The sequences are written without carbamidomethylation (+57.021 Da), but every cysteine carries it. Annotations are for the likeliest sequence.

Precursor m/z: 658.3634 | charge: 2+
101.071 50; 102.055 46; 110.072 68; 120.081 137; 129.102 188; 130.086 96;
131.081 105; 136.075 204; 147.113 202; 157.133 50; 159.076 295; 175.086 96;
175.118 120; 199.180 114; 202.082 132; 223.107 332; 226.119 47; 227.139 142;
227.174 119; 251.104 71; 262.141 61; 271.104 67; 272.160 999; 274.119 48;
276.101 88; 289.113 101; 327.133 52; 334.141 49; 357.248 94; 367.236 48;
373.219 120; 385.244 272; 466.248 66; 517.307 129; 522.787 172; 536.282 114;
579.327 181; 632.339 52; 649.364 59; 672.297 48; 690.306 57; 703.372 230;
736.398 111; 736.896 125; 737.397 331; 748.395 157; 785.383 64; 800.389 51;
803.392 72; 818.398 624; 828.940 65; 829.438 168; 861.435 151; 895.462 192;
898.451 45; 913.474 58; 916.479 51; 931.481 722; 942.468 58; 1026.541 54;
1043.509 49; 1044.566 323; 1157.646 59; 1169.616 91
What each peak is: 147.11 (y1 +K) | 262.14 (y2 +D) | 517.31 (y4 +RV) | 632.34 (y5 +D) | 703.37 (y6 +A) | 818.40 (y7 +D) | 931.48 (y8 +L) | 466.25 (y8++) | 1044.57 (y9 +L) | 522.79 (y9++) | 1157.65 (y10 +L) | 579.33 (y10++) | 159.08 (b2 +SA) | 272.16 (b3 +L) | 385.24 (b4 +L) | 1169.62 (b11) | 129.10 (y1-H2O) | 130.09 (y1-NH3) | 800.39 (y7-H2O) | 913.47 (y8-H2O) | 367.24 (b4-H2O) | 131.08 (a2) | 357.25 (a4) | 649.36 (parent-H2O++) | 199.18 (LL-CO internal) | 227.17 (LL internal)
Match: SALLLDADRVDK 0.99
PTMs: none | Chemical formula: C56H98N16O20 | Calculated mass: 1314.7143 Da | Precursor mass error: -1.6 ppm | Share of listed intensity explained: 58% | Species: Marchantia polymorpha | Observed mass: 1314.712 Da | Residues the ladder does not order: S1-A2, R9-V10

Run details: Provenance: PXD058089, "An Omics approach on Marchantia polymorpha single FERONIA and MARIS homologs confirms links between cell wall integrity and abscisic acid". Sample: Marchantia polymorpha. Recorded for this sample: run type: fraction series; material: thallus with rhizoids; pooled conditions: Tak-1, Tak-2, Mpfer-1, Mpmri-1; extract: strong cation exchange fractionation; fraction: SCX fraction 8. Digestion of the proteins employed trypsin. MS instrument: Q Exactive Plus | fragmentation: HCD.